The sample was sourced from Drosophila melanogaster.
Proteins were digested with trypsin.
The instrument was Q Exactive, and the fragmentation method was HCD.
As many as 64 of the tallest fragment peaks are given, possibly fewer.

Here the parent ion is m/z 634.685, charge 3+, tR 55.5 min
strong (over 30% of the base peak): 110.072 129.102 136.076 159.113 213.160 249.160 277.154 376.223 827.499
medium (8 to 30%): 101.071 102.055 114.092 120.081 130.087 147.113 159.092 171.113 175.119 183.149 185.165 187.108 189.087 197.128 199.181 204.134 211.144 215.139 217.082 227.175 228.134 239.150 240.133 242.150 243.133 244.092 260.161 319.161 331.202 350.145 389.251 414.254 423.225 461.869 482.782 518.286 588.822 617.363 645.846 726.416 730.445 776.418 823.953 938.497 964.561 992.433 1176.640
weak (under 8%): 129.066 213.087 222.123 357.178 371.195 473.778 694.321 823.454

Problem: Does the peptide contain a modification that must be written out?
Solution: No, there is none to report.

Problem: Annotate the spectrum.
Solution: 175.119 [y1+], 389.251 [y3+], 617.363 [y5+], 730.445 [y6+], 827.499 [y7+], 414.254 [y7++], 964.561 [y8+], 482.782 [y8++], 1176.640 [y10+], 588.822 [y10++], 645.846 [y11++], 726.416 [b6+], 938.497 [b8+], 473.778 [y8-H2O++], 239.150 [b2-H2O+], 240.133 [b2-NH3+], 120.081 [b2-H2O++], 350.145 [internal-PDH], 357.178 [internal-EIN], 371.195 [internal-QLE], 101.071 [immonium Q], 102.055 [immonium E], 110.072 [immonium H]

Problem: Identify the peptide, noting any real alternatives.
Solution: KQLEINPDHPIVETLR
Probability correct: 99%

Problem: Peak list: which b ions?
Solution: b6 and b8.

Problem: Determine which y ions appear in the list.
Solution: y1, y3, y5, y6, y7, y8, y10 and y11.

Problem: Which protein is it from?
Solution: Heat shock protein 83 (Hsp83, P02828), residues 617 to 632.